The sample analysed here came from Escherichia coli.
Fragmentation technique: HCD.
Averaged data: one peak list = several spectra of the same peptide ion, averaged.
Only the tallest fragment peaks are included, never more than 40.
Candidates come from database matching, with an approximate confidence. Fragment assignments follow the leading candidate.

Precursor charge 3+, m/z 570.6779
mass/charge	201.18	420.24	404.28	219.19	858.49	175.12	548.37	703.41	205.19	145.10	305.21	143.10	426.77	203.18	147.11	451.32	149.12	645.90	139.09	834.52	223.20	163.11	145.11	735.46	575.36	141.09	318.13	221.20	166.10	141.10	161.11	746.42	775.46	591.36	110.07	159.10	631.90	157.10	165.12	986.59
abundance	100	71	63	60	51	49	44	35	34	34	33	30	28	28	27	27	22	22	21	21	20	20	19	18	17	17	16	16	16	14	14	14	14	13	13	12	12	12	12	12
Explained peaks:
y1 +R: 175.12
y7: 858.49
y8²⁺ +K(itraq8): 645.90
b1 +(itraq8)-D: 420.24
b2²⁺ +K(itraq8): 426.77
b5²⁺ +PSL: 575.36
b6²⁺ +I: 631.90
y2-NH3: 318.13
b2-H2O: 834.52
cleaved tag: 305.21
Top candidate: (itraq8)-DK(itraq8)PSLIIC(cam)R
Reliability: very strong
Protein: Transketolase 2 (tktB, P33570)
Position in protein: 235-243
Order not fixed by the main ion series: P3-L5, I7-C8